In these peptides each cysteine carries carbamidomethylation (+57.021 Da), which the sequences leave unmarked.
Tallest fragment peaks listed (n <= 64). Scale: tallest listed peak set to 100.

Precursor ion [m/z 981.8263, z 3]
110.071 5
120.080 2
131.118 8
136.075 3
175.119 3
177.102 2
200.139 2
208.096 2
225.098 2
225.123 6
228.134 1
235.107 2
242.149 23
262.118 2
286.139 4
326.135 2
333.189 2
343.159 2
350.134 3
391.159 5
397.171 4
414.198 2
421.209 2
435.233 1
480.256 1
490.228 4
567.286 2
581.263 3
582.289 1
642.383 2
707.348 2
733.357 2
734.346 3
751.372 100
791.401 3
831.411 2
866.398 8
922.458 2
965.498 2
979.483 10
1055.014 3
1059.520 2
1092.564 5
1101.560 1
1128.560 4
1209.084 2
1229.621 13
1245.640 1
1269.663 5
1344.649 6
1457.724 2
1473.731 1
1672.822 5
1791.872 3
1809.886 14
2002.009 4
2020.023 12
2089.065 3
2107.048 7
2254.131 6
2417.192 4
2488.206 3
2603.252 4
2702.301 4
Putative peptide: IQVDAYFSPIHSQLDHLLDPSSFTGR (prob. 99%)
Elemental formula: C133H199N35O41 | Calculated monoisotopic mass: 2942.4563 Da | Cleavages seen: 20 of 25 | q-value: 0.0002 | Precursor neutral mass: 2942.457 Da | Order taken from the database: I1-Q2, P9-I10, S12-Q13, P20-S21, T24-G25
Peak assignments: 110.071 immonium H; 120.080 immonium F; 136.075 immonium Y; 175.119 y1; 200.139 internal QV-CO; 225.098 internal HS; 225.123 b2-NH3; 228.134 internal QV; 235.107 internal AY; 242.149 b2; 286.139 internal VDA; 333.189 y3; 343.159 internal QVD; 350.134 internal DAY; 414.198 internal QVDA; 435.233 internal SPIH; 480.256 y4; 567.286 y5; 733.357 y7-H2O; 734.346 y7-NH3; 751.372 y7; 791.401 b14-H2O 2+; 866.398 y8; 979.483 y9; 1092.564 y10; 1209.084 y21 2+; 1229.621 y11; 1344.649 y12; 1457.724 y13; 1672.822 y15; 1791.872 y16-H2O; 1809.886 y16; 2002.009 y18-H2O; 2020.023 y18; 2089.065 y19-H2O; 2107.048 y19; 2254.131 y20; 2417.192 y21; 2488.206 y22; 2603.252 y23; 2702.301 y24

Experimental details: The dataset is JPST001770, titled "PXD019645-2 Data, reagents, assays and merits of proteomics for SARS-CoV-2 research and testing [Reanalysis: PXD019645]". Peptides were generated by digestion with trypsin. Instrument = Orbitrap Fusion Lumos.